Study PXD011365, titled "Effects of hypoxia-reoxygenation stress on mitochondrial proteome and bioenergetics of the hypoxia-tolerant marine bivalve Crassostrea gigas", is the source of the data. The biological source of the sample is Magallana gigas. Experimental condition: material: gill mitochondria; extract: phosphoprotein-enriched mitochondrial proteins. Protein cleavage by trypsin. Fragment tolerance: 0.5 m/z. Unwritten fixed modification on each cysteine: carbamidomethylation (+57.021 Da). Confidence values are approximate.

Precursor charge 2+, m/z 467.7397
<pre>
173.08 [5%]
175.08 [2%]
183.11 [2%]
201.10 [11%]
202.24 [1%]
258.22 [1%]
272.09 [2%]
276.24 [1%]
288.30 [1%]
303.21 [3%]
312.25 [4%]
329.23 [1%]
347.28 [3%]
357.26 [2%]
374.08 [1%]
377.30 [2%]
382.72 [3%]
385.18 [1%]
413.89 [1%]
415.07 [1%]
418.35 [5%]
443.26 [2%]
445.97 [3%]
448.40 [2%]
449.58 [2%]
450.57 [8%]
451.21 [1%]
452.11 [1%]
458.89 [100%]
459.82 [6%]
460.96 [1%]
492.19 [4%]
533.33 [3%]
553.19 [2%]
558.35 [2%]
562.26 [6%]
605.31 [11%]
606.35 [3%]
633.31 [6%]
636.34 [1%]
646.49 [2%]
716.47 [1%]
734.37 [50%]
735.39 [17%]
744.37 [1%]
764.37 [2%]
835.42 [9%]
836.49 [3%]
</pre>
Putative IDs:
#1 VTELDTEK (99%)
Elemental formula: C39H67N9O17
Intensity explained: 75%
Protein match: Mitochondria-eating protein C-terminal domain-containing protein (CGI_10002332, K1PU25)
Interpreted peaks: 173.08: a2+, 201.10: b2+, 303.21: y5++, 312.25: b3-H2O+, 377.30: y3+, 418.35: y7++, 443.26: b4+, 458.89: precursor-H2O++, 492.19: y4+, 605.31: y5+, 606.35: y5+ 13C, 734.37: y6+, 735.39: y6+ 13C, 835.42: y7+, 836.49: y7+ 13C